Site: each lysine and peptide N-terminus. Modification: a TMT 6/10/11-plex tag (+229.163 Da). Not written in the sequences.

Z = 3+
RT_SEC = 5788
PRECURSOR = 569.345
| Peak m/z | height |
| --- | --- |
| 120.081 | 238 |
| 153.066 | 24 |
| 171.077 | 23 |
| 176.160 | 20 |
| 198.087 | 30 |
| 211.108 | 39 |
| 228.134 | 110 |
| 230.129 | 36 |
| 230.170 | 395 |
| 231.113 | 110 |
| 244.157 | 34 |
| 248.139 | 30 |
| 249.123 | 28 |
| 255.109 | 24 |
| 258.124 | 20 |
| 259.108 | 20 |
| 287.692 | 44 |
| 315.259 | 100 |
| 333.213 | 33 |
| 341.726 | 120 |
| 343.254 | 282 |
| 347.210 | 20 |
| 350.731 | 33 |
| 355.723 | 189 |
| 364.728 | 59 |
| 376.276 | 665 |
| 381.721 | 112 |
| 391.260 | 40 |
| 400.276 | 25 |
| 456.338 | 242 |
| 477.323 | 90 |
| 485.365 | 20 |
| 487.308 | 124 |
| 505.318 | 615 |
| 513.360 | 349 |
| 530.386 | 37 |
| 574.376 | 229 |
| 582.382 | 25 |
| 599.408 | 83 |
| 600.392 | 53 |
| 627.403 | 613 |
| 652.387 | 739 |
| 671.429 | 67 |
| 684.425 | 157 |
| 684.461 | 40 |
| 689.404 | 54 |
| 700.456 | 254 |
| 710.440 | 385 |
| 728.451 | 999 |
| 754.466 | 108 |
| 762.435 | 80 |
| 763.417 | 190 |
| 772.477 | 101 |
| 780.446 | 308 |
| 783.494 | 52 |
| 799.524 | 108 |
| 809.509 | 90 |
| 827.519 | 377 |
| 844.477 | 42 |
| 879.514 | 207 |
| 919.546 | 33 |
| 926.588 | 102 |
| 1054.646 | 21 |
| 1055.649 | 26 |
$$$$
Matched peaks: 120.08: imm(F), 228.13: int. VQ, 230.17: cleaved tag, 244.16: y(2)-H2O++, 315.26: a(1), 343.25: b(1), 376.28: y(1), 381.72: y(4)-H2O++, 456.34: b(2), 485.37: a(3), 487.31: y(2)-H2O, 505.32: y(2), 513.36: b(3), 599.41: a(4), 627.40: b(4), 652.39: y(3), 700.46: a(5), 710.44: b(5)-H2O, 728.45: b(5), 762.44: y(4)-H2O, 763.42: y(4)-NH3, 780.45: y(4), 799.52: a(6), 809.51: b(6)-H2O, 827.52: b(6), 879.51: y(5), 926.59: b(7), 1054.65: b(8), 1055.65: b(8) 13C
Rank 1: ILGNTVVQFEK
Reliability: near certain, 99%
Mods: only the fixed ones
Elemental formula: C73[13C]8H134N16[15N]2O21
Calculated mass: 1705.0180 Da
Bond coverage: 10 of 10
Observed mass: 1705.013 Da
Order not fixed by the main ion series: none
Probable co-eluting peptide: LGISATFVDPTK/3 at m/z 569.67, with 400.28: b(2), 477.32: y(2), 574.38: y(3), 600.39: b(4), 671.43: b(5), 689.40: y(4), 772.48: b(6), 919.55: b(7)

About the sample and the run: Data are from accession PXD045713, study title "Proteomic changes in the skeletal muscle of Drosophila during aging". Derived from Drosophila melanogaster. Conditions of this sample: run type: fraction series; strain: w1118; material: thorax (skeletal muscle), male; mixed conditions: age 1 week and 8 weeks; fraction: 8. Proteolysis was carried out with trypsin. Which instrument and fragmentation? Orbitrap Fusion and HCD.